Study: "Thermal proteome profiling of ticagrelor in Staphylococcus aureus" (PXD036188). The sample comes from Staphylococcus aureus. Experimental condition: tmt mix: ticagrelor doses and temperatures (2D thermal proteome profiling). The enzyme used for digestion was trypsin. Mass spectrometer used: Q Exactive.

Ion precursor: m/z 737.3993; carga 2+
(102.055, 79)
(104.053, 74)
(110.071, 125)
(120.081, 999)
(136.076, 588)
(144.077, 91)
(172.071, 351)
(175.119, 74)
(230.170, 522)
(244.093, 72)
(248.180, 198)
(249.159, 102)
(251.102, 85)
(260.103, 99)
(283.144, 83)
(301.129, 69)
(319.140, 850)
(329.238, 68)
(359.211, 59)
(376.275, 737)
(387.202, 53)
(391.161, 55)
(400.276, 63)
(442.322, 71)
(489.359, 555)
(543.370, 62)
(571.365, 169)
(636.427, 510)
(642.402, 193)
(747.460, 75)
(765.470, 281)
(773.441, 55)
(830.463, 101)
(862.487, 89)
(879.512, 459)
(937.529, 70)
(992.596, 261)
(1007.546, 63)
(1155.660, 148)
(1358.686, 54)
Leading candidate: NGFYLNEFLK[TMT6plex]
P(correct): 99%
Backbone bonds with an ion: 8 of 9
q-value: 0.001
Annotation:
y1 376.275
y2 489.359
y3 636.427
y4 765.470
y5 879.512
y6 992.596
y7 1155.660
b2 172.071
b3 319.140
y4-H2O 747.460
y5-NH3 862.487
b3-H2O 301.129
a2 144.077
int. NE 244.093
int. NEF 391.161
Imm-E 102.055
Imm-F 120.081
Imm-Y 136.076
cleaved tag 230.170